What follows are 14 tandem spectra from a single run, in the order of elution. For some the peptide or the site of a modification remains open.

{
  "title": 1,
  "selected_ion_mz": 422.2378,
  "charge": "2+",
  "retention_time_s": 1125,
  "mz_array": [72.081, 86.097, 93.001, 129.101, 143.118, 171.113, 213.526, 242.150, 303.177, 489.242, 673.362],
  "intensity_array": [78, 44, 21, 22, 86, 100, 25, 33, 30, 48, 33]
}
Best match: VAAIADGAR
Confidence: 99%
Residues whose order the peaks leave open: V1-A2, A5-D6, G7-R9
Ion assignments:
* 303.177 = y3
* 489.242 = y5
* 673.362 = y7
* 171.113 = b2
* 242.150 = b3
* 143.118 = a2
* 72.081 = Imm-V
* 86.097 = Imm-L/I

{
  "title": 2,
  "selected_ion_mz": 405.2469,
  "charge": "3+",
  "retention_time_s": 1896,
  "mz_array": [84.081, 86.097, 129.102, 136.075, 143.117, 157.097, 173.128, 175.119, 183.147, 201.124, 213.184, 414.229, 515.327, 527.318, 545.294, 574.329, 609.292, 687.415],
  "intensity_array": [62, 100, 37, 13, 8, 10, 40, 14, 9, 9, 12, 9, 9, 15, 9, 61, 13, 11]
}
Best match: KVGELLAERAK
Confidence: 90%
Protein match: 50S ribosomal protein L18 (rplR, A0ACD4B450); Residues whose order the peaks leave open: K1-E4, A7-K11
Ion assignments:
* 574.329 = y5
* 687.415 = y6
* 414.229 = b4
* 527.318 = b5
* 129.102 = y1-H2O
* 201.124 = y2-NH3
* 157.097 = int(VG)
* 84.081 = Imm-K-NH3
* 86.097 = Imm-L/I

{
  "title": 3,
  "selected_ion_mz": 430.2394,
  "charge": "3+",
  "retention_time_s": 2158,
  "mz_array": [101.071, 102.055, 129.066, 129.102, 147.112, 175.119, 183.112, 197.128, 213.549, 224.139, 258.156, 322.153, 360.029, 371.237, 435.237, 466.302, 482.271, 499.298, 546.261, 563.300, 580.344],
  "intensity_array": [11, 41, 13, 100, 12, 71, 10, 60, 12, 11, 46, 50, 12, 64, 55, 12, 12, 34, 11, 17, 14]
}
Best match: QLKLNEQIM[+15.9949]R
Confidence: 90%
Residues whose order the peaks leave open: Q1-E6
Ion assignments:
* 175.119 = y1
* 322.153 = y2
* 435.237 = y3
* 563.300 = y4
* 258.156 = y2-CH4SO
* 499.298 = y4-CH4SO
* 546.261 = y4-NH3
* 224.139 = b2-H2O
* 466.302 = b4-NH3
* 580.344 = b5-NH3
* 101.071 = a1
* 102.055 = Imm-E

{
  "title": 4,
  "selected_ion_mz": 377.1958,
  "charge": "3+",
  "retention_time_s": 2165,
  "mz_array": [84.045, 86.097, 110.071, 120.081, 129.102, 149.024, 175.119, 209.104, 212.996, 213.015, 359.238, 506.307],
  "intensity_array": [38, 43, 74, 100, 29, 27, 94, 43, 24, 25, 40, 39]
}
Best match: HAATDQFALR
Confidence: 90%
Residues whose order the peaks leave open: H1-A2, A3-Q6, A8-L9
Ion assignments:
* 175.119 = y1
* 359.238 = y3
* 506.307 = y4
* 209.104 = b2
* 84.045 = Imm-Q-NH3
* 86.097 = Imm-L/I
* 110.071 = Imm-H
* 120.081 = Imm-F

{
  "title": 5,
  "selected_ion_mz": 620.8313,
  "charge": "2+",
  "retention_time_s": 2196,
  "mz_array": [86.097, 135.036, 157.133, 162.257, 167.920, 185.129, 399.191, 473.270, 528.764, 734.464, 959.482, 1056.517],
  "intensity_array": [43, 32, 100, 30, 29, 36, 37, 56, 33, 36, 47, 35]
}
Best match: ALPSDVNAPKSAA
Confidence: 90%
Protein match: 50S ribosomal protein L20 (rplT, A0ACD4B9R3); Residues whose order the peaks leave open: A1-L2, S4-A8, P9-A13
Ion assignments:
* 473.270 = y5
* 959.482 = y10
* 1056.517 = y11
* 528.764 = y11(2+)
* 185.129 = b2
* 157.133 = a2
* 86.097 = Imm-L/I

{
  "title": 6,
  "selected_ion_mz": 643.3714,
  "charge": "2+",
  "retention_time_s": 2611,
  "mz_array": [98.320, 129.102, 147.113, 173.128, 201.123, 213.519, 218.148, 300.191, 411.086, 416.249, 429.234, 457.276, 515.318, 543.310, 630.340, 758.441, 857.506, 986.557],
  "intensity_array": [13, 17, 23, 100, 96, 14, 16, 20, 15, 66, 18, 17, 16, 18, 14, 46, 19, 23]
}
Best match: SLVEVKDVPTAK
Confidence: 99%
Protein match: Transcription termination/antitermination protein NusG (nusG, A0AAJ5SHC6); Residues whose order the peaks leave open: S1-L2, P9-T10
Ion assignments:
* 147.113 = y1
* 218.148 = y2
* 416.249 = y4
* 515.318 = y5
* 630.340 = y6
* 758.441 = y7
* 857.506 = y8
* 986.557 = y9
* 543.310 = y10(2+)
* 201.123 = b2
* 300.191 = b3
* 429.234 = b4
* 129.102 = y1-H2O
* 173.128 = a2

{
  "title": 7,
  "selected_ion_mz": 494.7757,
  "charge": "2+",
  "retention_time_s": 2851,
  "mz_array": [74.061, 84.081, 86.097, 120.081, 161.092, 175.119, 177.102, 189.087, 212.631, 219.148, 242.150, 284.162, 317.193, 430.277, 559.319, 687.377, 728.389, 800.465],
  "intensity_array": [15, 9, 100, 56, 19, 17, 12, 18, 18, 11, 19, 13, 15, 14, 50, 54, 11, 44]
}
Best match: TSLQELAAR
Confidence: 70%
Lower-ranked matches: TSLQEIAAR (confidence 30%)
The sequence fits with Ile and with Leu.
Ion assignments for the leading candidate:
* 175.119 = y1
* 317.193 = y3
* 430.277 = y4
* 559.319 = y5
* 687.377 = y6
* 800.465 = y7
* 189.087 = b2
* 284.162 = b3-H2O
* 74.061 = a1
* 161.092 = a2
* 242.150 = int(LQ)
* 86.097 = Imm-L/I

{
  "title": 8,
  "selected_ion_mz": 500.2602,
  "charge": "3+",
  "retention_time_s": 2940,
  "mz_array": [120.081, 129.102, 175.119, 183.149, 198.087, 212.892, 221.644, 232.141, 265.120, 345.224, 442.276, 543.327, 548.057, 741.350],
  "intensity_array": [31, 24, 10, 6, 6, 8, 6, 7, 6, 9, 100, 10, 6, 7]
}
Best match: SGGKTYFNTTPLGR
Confidence: 90%
Protein match: Argininosuccinate synthase (argG, A0ACD4B6H0); Residues whose order the peaks leave open: S1-F7, N8-T9
Ion assignments:
* 175.119 = y1
* 232.141 = y2
* 345.224 = y3
* 442.276 = y4
* 221.644 = y4(2+)
* 543.327 = y5
* 741.350 = b7
* 265.120 = int(TY)
* 120.081 = Imm-F

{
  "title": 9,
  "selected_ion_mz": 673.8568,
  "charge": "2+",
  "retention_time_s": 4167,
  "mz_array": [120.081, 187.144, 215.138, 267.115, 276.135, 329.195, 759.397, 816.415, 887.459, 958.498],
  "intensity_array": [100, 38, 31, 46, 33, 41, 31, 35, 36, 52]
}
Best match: GAFLAAGTLSEPGR
Confidence: 90%
Protein match: Probable cell division protein WhiA (whiA, A0A4Y4B8D2); Residues whose order the peaks leave open: G1-F3, T8-E11, P12-R14
Ion assignments:
* 329.195 = y3
* 759.397 = y7
* 816.415 = y8
* 887.459 = y9
* 958.498 = y10
* 276.135 = b3
* 187.144 = int(TL-CO)
* 215.138 = int(TL)
* 120.081 = Imm-F

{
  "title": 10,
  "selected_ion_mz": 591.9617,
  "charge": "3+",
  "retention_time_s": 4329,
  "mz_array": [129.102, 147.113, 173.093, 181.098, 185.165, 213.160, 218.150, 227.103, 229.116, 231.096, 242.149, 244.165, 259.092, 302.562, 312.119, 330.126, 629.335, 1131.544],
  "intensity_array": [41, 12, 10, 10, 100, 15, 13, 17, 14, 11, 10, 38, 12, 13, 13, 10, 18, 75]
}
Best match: IVEEATPEEFFTHPK
Confidence: 90%
Residues whose order the peaks leave open: I1-V2, E3-T6, P7-F10, F11-H13
Ion assignments:
* 147.113 = y1
* 244.165 = y2
* 629.335 = y5
* 1131.544 = y9
* 213.160 = b2
* 129.102 = y1-H2O
* 185.165 = a2
* 173.093 = int(AT)
* 227.103 = int(PE)
* 229.116 = int(VE)
* 231.096 = int(EE-CO)
* 259.092 = int(EE)

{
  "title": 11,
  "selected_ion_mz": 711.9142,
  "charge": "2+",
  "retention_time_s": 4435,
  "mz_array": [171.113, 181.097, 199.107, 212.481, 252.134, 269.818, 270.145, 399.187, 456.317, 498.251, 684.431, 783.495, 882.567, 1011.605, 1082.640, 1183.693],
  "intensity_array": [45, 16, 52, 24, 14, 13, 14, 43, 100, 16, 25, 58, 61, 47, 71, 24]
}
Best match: AAPTAEVVVEPLVK
Confidence: 99%
Residues whose order the peaks leave open: A1-P3, V9-E10, P11-K14
Ion assignments:
* 456.317 = y4
* 684.431 = y6
* 783.495 = y7
* 882.567 = y8
* 1011.605 = y9
* 1082.640 = y10
* 1183.693 = y11
* 171.113 = int(PT-CO)
* 181.097 = int(PT-H2O)
* 199.107 = int(PT)
* 252.134 = int(APT-H2O)
* 270.145 = int(APT)
* 399.187 = int(PTAE)
* 498.251 = int(PTAEV)

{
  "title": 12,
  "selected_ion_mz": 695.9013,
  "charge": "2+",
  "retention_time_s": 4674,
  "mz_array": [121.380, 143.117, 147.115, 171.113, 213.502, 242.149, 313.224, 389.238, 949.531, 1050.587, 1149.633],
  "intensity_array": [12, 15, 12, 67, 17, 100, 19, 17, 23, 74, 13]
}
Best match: LGAVTGAYVAVIEK
Confidence: 90%
Protein match: Htaa domain-containing protein (F6W70_11720, A0AAD3X0I5); Residues whose order the peaks leave open: L1-G2, G6-V11, I12-E13
Ion assignments:
* 147.115 = y1
* 389.238 = y3
* 949.531 = y9
* 1050.587 = y10
* 1149.633 = y11
* 171.113 = b2
* 242.149 = b3
* 143.117 = a2

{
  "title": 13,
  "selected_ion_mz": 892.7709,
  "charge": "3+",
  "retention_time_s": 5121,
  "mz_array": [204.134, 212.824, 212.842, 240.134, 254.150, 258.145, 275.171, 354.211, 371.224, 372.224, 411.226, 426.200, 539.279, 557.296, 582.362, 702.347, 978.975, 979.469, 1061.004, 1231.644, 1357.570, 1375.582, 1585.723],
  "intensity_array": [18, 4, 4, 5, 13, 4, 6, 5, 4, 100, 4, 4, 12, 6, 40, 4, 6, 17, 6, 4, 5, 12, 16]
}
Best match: ADVGTLYPGYGTNHGFEESVPLPAGK
Confidence: 60%
Lower-ranked matches: none of these (confidence 40%)
Ion assignments:
* 204.134 = y2
* 275.171 = y3
* 372.224 = y4
* 582.362 = y6
* 978.975 = y19(2+)
* 557.296 = b6
* 354.211 = y4-H2O
* 426.200 = b5-H2O
* 539.279 = b6-H2O
* 702.347 = b7-H2O
* 258.145 = a3

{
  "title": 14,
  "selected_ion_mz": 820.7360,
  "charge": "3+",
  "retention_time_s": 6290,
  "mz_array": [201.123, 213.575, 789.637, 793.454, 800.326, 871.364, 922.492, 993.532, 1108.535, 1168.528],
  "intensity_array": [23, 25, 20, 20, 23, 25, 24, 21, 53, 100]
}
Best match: TPVALHDDGFDIADAEYAAIVEK
Confidence: 60%
Lower-ranked matches: none of these (confidence 40%)
Ion assignments:
* 793.454 = y7
* 922.492 = y8
* 993.532 = y9
* 1108.535 = y10
* 1168.528 = b11

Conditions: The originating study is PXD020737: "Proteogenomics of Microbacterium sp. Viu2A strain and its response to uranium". The sample was sourced from Microbacterium sp. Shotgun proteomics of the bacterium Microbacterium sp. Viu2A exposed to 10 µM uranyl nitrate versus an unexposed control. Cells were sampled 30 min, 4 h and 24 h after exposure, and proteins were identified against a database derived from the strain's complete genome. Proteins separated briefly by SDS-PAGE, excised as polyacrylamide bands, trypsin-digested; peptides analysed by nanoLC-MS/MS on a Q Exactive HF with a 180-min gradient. Digestion enzyme: trypsin. Instrument for these spectra: Q Exactive HF.